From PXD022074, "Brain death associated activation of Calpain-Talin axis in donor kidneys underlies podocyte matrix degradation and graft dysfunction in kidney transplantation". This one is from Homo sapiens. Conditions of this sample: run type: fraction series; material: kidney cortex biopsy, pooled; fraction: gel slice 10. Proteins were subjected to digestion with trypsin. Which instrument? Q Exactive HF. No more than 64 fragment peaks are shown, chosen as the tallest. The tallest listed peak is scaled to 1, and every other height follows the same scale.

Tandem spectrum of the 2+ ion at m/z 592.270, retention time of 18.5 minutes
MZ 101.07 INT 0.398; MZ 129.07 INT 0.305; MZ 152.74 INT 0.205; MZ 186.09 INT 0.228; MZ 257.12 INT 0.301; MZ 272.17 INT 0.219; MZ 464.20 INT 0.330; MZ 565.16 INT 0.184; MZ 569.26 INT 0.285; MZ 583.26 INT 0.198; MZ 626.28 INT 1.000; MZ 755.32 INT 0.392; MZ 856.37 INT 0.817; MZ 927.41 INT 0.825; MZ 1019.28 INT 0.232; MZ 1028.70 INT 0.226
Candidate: AGQATEGHC(+57.02)PR
Probability: 0.99
Mods: carbamidomethylation on C9; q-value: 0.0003; Source protein: Selenocysteine-specific elongation factor (EEFSEC, P57772); Protein positions: 398-408; Measured neutral mass: 1182.525 Da
Peaks accounted for: 272.17 (y2 +PR), 569.26 (y4 +HC(+57.02)), 626.28 (y5 +G), 755.32 (y6 +E), 856.37 (y7 +T), 927.41 (y8 +A), 464.20 (y8++), 129.07 (b2 +AG), 257.12 (b3 +Q), 101.07 (a2), 583.26 (precursor-H2O++), 186.09 (internal-GQ)